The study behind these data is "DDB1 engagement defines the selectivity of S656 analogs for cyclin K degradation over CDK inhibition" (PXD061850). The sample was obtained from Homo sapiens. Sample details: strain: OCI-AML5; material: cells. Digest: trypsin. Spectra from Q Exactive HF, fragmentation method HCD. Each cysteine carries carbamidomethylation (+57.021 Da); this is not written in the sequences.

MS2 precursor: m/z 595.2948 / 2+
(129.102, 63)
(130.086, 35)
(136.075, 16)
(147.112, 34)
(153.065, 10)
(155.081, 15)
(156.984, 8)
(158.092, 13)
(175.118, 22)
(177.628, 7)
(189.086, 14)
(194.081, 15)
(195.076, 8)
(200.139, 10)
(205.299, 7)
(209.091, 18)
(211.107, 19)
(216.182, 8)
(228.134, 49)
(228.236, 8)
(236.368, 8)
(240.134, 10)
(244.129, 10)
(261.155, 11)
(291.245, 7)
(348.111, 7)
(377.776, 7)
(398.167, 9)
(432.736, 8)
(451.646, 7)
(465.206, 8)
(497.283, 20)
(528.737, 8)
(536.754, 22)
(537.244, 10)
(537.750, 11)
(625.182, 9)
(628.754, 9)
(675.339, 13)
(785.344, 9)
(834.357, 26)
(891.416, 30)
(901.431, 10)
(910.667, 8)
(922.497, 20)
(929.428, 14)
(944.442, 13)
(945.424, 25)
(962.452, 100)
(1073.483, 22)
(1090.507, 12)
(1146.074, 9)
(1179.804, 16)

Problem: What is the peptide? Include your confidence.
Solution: {"VQATDREENK": "99%"}

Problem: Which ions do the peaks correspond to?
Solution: 962.45 -> y8 | 129.10 -> y1-H2O | 228.13 -> b2 | 130.09 -> y1-NH3 | 147.11 -> y1 | 891.42 -> y7 | 945.42 -> y8-NH3 | 536.75 -> y9-H2O++ | 1073.48 -> y9-NH3 | 211.11 -> b2-NH3 | 929.43 -> b8 | 944.44 -> y8-H2O | 675.34 -> y5 | 1090.51 -> y9 | 537.75 -> y9-NH3++ 13C | 261.16 -> y2 | 901.43 -> a8 | 244.13 -> y2-NH3 | 200.14 -> a2 | 537.24 -> y9-NH3++

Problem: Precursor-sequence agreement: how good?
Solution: Taking 595.2940 as the calculated m/z, the error equals +1.3 ppm.